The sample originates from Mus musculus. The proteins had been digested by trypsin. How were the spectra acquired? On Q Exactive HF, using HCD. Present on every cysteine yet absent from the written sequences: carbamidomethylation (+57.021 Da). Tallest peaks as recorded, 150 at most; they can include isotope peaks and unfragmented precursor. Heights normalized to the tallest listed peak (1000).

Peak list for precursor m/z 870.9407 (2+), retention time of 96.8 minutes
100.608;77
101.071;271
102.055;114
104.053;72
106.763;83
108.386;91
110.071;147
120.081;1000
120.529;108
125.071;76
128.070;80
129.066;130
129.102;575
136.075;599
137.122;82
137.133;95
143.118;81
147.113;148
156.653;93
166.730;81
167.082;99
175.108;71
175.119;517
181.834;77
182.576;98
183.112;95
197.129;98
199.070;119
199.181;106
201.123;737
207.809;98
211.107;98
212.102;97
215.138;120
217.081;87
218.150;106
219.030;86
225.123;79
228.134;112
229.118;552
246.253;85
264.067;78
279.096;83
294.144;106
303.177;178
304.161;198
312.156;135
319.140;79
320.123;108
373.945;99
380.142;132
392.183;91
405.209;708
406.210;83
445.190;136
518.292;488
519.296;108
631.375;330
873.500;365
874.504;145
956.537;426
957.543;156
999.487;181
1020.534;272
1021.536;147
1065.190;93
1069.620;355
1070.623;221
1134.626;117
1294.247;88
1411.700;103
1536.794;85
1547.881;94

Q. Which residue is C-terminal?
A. R, arginine.

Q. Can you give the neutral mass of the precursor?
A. By the relation M = (m/z − 1.00728) × 2, M is 1739.867 Da.

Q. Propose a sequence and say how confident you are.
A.
  DLTDYLM[Oxidation]K[Glutaryl]ILTER (0.90)

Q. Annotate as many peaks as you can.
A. 102.055: E immonium | 104.053: M immonium | 136.075: Y immonium | 175.119: y1 | 197.129: int. LT-H2O | 199.070: int. TD-H2O | 201.123: a2 | 211.107: b2-H2O | 215.138: int. LT | 217.081: int. TD | 229.118: b2 | 279.096: int. DY | 304.161: y2 | 312.156: b3-H2O | 380.142: int. TDY | 392.183: int. DYL | 405.209: y3 | 406.210: y3 M+1 | 445.190: b4 | 518.292: y4 | 519.296: y4 M+1 | 631.375: y5 | 873.500: y6 | 874.504: y6 M+1 | 956.537: y7-CH4SO | 957.543: y7-CH4SO M+1 | 1020.534: y7 | 1021.536: y7 M+1 | 1069.620: y8-CH4SO | 1070.623: y8-CH4SO M+1 | 1411.700: y10

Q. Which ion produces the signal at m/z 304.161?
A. m/z 304.161 is assigned as y2, that is, the last 2 residues (ER), charge 1+.

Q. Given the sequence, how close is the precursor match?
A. Calculated m/z 870.9399 implies an error of +1.0 ppm.

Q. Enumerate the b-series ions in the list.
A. b2 and b4.